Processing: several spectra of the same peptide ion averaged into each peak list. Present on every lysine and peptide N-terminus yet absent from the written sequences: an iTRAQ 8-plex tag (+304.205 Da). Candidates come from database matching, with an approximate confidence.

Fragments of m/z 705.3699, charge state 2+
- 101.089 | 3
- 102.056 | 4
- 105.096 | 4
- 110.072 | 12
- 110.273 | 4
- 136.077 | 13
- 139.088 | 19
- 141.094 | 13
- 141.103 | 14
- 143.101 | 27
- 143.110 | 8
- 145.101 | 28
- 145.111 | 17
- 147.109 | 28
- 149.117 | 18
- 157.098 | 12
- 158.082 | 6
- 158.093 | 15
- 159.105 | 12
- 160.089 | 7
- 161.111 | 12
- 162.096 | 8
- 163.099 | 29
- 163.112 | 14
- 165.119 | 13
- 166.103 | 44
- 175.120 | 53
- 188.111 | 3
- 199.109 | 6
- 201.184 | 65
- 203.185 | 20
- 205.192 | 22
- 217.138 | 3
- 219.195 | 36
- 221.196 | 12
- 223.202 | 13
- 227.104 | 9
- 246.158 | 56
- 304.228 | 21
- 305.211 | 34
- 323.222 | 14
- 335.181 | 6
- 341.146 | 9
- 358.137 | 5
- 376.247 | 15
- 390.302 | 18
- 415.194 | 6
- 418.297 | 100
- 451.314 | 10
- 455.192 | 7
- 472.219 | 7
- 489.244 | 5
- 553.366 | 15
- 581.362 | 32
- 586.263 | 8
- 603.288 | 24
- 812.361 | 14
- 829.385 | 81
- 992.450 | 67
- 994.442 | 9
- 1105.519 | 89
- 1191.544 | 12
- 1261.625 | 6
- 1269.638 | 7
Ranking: {"LYPENNEAR": 0.99}
Modified residues: only the fixed ones | Elemental formula: C54[13C]7H96N17[15N]O20 | Theoretical neutral mass: 1408.7253 Da | Organism: Escherichia coli
Matched peaks: y1 at 175.120 | y2 at 246.158 | y4 at 489.244 | y5 at 603.288 | y7 at 829.385 | y7^2 at 415.194 | y8 at 992.450 | b1 at 418.297 | b2 at 581.362 | y1-NH3 at 158.093 | y4-NH3 at 472.219 | y5-NH3 at 586.263 | y7-NH3 at 812.361 | a1 at 390.302 | a2 at 553.366 | internal-PEN at 341.146 | internal-ENN at 358.137 | internal-PENN at 455.192 | immonium E at 102.056 | immonium Y at 136.077 | cleaved tag at 305.211

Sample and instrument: Sample from Escherichia coli. Fragmentation technique: HCD.